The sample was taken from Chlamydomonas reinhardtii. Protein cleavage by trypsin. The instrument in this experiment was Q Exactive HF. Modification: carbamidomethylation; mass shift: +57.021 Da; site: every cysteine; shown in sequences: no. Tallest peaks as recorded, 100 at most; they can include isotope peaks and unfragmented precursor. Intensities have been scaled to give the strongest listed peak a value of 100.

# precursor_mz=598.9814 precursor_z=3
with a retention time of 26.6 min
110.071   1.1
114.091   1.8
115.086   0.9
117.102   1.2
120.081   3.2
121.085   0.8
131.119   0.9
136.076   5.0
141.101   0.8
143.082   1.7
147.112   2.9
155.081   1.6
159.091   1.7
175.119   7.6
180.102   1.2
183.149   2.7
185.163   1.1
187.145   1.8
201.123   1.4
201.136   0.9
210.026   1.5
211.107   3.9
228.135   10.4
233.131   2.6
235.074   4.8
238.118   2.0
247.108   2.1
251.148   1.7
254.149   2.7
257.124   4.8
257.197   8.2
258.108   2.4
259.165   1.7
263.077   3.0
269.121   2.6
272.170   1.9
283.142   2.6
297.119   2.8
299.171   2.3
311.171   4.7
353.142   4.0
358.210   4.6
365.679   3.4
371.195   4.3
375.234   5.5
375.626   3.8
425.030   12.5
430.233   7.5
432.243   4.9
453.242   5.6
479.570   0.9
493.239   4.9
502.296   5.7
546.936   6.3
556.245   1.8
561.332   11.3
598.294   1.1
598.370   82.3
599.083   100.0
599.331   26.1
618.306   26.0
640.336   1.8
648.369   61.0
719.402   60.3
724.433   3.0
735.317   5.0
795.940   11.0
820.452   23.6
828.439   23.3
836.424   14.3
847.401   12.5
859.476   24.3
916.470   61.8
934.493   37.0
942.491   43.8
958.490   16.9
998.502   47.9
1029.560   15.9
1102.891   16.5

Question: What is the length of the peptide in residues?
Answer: Number of residues: 18.

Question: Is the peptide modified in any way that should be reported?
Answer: No, none.

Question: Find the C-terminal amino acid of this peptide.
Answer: Arginine [R].

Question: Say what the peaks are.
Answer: y1+ (175.119); y3+ (375.234); y5+ (561.332); y6+ (648.369); y7+ (719.402); y8+ (820.452); y9+ (934.493); b2+ (228.135); b3+ (299.171); y3-NH3+ (358.210); y10-H2O+ (1029.560); b2-NH3+ (211.107); int VT (201.123); int QAG (257.124); Imm-Y (136.076)

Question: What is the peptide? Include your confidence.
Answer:
1. VQAGGAYTLNTASSVTVR (firm)

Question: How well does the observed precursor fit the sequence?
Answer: The computed m/z is 598.9830; the error is therefore -2.7 ppm.

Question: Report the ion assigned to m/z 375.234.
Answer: The peak at m/z 375.234 comes from y3+, that is, the last 3 residues (TVR), charge 1+.